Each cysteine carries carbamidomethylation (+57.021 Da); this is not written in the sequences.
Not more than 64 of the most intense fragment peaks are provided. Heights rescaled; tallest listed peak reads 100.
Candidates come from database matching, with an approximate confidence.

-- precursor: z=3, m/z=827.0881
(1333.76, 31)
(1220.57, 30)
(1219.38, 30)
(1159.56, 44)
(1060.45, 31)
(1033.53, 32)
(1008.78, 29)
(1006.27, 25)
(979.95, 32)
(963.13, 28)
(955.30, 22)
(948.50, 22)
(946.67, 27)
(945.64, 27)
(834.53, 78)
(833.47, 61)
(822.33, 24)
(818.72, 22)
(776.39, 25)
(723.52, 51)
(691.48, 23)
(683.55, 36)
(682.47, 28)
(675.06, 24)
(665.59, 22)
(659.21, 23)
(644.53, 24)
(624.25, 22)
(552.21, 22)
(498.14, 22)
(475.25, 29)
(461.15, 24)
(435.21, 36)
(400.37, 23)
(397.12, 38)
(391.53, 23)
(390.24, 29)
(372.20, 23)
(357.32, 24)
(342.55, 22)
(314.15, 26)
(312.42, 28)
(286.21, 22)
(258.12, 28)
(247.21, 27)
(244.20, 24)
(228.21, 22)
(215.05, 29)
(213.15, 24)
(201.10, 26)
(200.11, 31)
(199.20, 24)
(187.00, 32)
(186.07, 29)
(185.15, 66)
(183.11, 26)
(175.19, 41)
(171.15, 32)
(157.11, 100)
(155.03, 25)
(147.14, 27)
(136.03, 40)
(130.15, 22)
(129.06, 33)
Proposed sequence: AIENPKDHLELGESLGLIDMER
Match confidence: probable
Modifications: none
Formula: C106H175N29O37S
Precursor error: +0.0 ppm
Matched intensity: 22%
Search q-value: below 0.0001
From protein: Serine--tRNA ligase (serS, A0R638)
Measured neutral mass: 2478.242 Da
Peaks accounted for:
175.19 y1
435.21 y3
776.39 y6
833.47 y7
1033.53 y9
185.15 b2
314.15 b3
682.47 b19^3
157.11 a2 or y1-H2O
286.21 a3 or y2-H2O

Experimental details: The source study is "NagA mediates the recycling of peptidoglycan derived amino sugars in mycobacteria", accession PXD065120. Species sampled: Mycolicibacterium smegmatis. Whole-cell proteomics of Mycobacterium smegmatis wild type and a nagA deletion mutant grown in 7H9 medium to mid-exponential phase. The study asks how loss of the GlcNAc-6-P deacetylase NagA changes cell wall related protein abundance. The protease used was trypsin. Source instrument: Orbitrap Fusion. Fragment m/z values are accurate only to about 0.5.